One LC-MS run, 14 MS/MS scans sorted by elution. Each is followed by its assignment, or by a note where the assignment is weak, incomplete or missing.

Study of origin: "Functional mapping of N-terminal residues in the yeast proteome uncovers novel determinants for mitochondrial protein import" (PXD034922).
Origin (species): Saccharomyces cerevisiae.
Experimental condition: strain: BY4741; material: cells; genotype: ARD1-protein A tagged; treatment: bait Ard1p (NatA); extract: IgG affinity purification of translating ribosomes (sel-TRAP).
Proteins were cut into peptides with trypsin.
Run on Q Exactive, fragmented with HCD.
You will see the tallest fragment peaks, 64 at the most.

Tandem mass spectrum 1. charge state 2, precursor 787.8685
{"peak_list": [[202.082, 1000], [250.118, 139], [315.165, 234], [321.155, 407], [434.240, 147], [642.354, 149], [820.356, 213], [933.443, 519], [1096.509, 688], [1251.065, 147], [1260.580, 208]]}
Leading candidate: SNIYYIQMEAEGR with an M+1 precursor (confidence 0.90)
Formula: C68H104N18O23S | Cleavages seen: 5 of 12 | Taxon: Saccharomyces cerevisiae
Ion assignments: {"b2": 202.082, "b3": 315.165, "y7": 820.356, "y8": 933.443, "y9": 1096.509}

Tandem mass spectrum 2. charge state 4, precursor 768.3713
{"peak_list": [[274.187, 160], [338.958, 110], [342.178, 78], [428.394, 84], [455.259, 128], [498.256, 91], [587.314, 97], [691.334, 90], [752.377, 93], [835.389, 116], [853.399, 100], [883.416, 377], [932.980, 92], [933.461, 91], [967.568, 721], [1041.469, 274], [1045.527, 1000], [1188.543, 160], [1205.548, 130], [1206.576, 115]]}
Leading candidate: QYSVHLTDNFVFDTDNKPIGSGGSSEVR with an M+1 precursor (confidence 0.90)
Formula: C133H201N37O47 | Cleavages seen: 8 of 27 | Taxon: Saccharomyces cerevisiae
Ion assignments: {"y2": 274.187, "y12^2": 587.314, "y7": 691.334, "y15^2": 752.377, "y9": 835.389, "y17^2": 883.416, "b9-17": 1041.469, "y11": 1045.527, "b10-17": 1188.543, "b10": 1205.548}

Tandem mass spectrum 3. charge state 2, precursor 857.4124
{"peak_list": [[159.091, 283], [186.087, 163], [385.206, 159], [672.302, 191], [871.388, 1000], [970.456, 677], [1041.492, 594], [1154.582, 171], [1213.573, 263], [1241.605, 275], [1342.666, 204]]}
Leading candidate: ANWTSLAVAQDVN(-nh3)GER (confidence 0.65) / anything else (confidence 0.35)
Ion assignments: {"Imm-W": 159.091, "b2": 186.087, "y6": 672.302, "y8": 871.388, "y9": 970.456, "y10": 1041.492, "y11": 1154.582, "y12": 1241.605, "y13": 1342.666}

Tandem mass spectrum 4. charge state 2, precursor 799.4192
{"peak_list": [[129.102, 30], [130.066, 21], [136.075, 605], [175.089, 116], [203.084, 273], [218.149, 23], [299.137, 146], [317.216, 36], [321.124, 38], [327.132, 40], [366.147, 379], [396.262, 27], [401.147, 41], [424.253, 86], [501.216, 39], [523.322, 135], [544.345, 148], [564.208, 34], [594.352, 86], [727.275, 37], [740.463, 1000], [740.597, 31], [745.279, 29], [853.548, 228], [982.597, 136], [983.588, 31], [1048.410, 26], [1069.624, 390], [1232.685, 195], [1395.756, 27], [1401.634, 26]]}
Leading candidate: MAYYSEIPVGGLVAK (confidence 0.99)
Formula: C74H116N16O21S | Cleavages seen: 9 of 14 | Taxon: Saccharomyces cerevisiae
Ion assignments: {"y1-18": 129.102, "Imm-Y": 136.075, "a2": 175.089, "b2": 203.084, "y2": 218.149, "int YY-28": 299.137, "y3": 317.216, "int YY": 327.132, "b3": 366.147, "int PVGGL": 424.253, "int PVGGLV": 523.322, "y6": 544.345, "b6-18": 727.275, "y8": 740.463, "b6": 745.279, "y9": 853.548, "y10": 982.597, "y11": 1069.624, "y12": 1232.685, "y13": 1395.756}

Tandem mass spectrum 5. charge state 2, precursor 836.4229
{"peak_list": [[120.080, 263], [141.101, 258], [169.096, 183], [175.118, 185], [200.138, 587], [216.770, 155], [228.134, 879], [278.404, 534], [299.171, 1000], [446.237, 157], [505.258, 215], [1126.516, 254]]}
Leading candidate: NLAFVEYETVADATK with an M+1 precursor (confidence 0.90)
Formula: C75H115N17O26 | Cleavages seen: 5 of 14 | Taxon: Saccharomyces cerevisiae
Ion assignments: {"Imm-F": 120.080, "a2": 200.138, "b2": 228.134, "b3": 299.171, "b4": 446.237, "y5": 505.258, "y10": 1126.516}

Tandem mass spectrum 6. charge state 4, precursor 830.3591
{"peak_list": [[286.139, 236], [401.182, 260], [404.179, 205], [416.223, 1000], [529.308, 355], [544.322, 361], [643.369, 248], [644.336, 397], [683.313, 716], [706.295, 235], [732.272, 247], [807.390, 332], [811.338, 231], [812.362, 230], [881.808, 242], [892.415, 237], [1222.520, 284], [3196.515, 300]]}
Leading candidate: QHFDNEHEFNLLDYEYNDDAYDLPGSR with an M+2 precursor (confidence 0.60) / anything else (confidence 0.40)
Ion assignments: {"y4": 416.223, "y5": 529.308, "y6": 644.336, "b11^2": 706.295, "y7": 807.390, "b13-18^2": 811.338, "y11": 1222.520}

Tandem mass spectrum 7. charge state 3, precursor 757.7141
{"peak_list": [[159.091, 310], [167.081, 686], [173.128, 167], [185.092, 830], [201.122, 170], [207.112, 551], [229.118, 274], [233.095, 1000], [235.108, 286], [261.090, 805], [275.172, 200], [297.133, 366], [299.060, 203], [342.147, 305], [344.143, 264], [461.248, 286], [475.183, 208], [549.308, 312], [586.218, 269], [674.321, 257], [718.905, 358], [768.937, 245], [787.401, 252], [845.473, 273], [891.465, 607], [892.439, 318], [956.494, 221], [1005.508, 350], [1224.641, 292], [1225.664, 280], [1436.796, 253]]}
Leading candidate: EMVEDMVLVNHQSLLAWQK with an M+1 precursor (confidence 0.90)
Formula: C100H160N26O30S2 | Cleavages seen: 7 of 18 | Taxon: Saccharomyces cerevisiae
Ion assignments: {"Imm-W": 159.091, "int SL-28": 173.128, "int SL": 201.122, "int VE": 229.118, "a2": 233.095, "b2": 261.090, "y2": 275.172, "b3-18": 342.147, "int VED": 344.143, "y3": 461.248, "int MVED": 475.183, "b5-18": 586.218, "y12^2": 718.905, "y7": 845.473, "y15^2": 891.465, "y17^2": 1005.508, "y10": 1224.641, "y12": 1436.796}

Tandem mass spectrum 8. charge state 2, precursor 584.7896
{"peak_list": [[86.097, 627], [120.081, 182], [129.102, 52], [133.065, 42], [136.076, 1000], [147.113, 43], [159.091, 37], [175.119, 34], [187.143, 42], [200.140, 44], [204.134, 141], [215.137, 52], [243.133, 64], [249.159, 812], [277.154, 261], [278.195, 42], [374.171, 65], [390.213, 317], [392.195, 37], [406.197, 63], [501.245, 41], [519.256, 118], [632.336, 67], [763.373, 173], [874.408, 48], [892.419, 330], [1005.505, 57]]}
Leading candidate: YLEMLEWGK (confidence 0.99)
Formula: C55H81N11O15S | Cleavages seen: 8 of 8 | Taxon: Saccharomyces cerevisiae
Ion assignments: {"Imm-L/I": 86.097, "y1-18": 129.102, "Imm-Y": 136.076, "y1": 147.113, "Imm-W": 159.091, "y2": 204.134, "int LE-28": 215.137, "int LE": 243.133, "a2": 249.159, "b2": 277.154, "int LEM": 374.171, "y3": 390.213, "b3": 406.197, "y4-18": 501.245, "y4": 519.256, "y5": 632.336, "y6": 763.373, "y7-18": 874.408, "y7": 892.419, "y8": 1005.505}

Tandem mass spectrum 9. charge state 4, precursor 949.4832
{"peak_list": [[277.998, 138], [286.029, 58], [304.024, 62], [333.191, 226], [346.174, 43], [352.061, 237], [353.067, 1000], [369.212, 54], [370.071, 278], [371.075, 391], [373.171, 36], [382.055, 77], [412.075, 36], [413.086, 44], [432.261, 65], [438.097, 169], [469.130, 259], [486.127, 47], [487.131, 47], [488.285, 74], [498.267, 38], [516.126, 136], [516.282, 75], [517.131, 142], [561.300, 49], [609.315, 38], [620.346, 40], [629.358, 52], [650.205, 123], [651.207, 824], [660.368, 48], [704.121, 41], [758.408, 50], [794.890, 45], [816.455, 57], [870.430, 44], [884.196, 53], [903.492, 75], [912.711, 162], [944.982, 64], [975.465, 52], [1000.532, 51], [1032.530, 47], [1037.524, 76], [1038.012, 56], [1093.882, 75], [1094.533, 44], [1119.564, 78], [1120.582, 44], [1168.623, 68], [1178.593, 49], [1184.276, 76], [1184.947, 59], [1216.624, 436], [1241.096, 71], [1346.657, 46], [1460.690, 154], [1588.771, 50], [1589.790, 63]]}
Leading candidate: FPTGILELESVKENYGDSLIKDEPSESGVVEVWK with an M+1 precursor (confidence 0.95)
Formula: C171H265N39O58 | Cleavages seen: 17 of 33 | Taxon: Saccharomyces cerevisiae
Ion assignments: {"y2": 333.191, "b3": 346.174, "int PTGI": 369.212, "int KDE": 373.171, "y3": 432.261, "a5": 488.285, "b5-18": 498.267, "b5": 516.282, "y4": 561.300, "b6": 629.358, "y5": 660.368, "b7": 758.408, "y14^2": 794.890, "y7": 816.455, "y8": 903.492, "prec-17^4": 944.982, "b9": 1000.532, "y9": 1032.530, "y19^2": 1037.524, "b19-18^2": 1038.012, "y10": 1119.564, "b11-18": 1168.623, "y11": 1216.624, "y13": 1460.690, "y14": 1588.771}

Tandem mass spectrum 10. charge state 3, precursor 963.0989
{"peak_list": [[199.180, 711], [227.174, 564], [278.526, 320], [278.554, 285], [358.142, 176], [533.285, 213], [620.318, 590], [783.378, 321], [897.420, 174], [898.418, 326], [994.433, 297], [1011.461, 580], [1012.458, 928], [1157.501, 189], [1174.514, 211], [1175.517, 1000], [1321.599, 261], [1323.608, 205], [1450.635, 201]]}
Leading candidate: no confident match

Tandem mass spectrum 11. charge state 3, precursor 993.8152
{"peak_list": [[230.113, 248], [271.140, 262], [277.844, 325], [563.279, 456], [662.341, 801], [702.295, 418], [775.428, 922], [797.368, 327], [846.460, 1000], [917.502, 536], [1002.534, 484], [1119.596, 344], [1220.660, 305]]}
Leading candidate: ISEGEADLYLDQYNFTTTAAIVSSVDR with an M+1 precursor (confidence 0.90)
Formula: C130H200N32O48 | Cleavages seen: 8 of 26 | Taxon: Saccharomyces cerevisiae
Ion assignments: {"y4-17^2": 230.113, "y5": 563.279, "y6": 662.341, "b7": 702.295, "y7": 775.428, "b8-18": 797.368, "y8": 846.460, "y9": 917.502, "y11": 1119.596, "y12": 1220.660}

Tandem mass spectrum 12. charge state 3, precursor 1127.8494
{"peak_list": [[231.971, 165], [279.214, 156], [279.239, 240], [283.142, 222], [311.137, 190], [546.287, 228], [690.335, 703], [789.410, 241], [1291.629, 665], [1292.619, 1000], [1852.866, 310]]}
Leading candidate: YFNPMQTMTFYTLYNTNENAFVGSPTGSGK with an M+1 precursor (confidence 0.55) / anything else (confidence 0.45)
Ion assignments: {"a2": 283.142, "b2": 311.137, "y6": 546.287, "y8": 690.335, "y9": 789.410}

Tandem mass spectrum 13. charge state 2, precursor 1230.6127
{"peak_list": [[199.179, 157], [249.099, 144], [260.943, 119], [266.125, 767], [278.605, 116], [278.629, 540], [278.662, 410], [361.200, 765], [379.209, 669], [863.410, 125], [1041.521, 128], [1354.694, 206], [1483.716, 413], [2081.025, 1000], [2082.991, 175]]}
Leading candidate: HQLPSNWIEAYMENPFTLIR with an M+1 precursor (confidence 0.90)
Formula: C113H167N29O31S | Cleavages seen: 5 of 19 | Taxon: Saccharomyces cerevisiae
Ion assignments: {"b2-17": 249.099, "b2": 266.125, "b3-18": 361.200, "b3": 379.209, "b7": 863.410, "y11": 1354.694, "y12": 1483.716, "y17": 2081.025}

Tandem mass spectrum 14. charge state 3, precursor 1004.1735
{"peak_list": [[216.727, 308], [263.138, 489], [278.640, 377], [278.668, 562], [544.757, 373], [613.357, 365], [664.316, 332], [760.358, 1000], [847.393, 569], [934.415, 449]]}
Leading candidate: DSLLLALYSPDGILDVYNLSSPDQASSR with an M+1 precursor (confidence 0.60) / anything else (confidence 0.40)
Ion assignments: {"int VY": 263.138, "b6": 613.357, "y7": 760.358, "y8": 847.393, "y9": 934.415}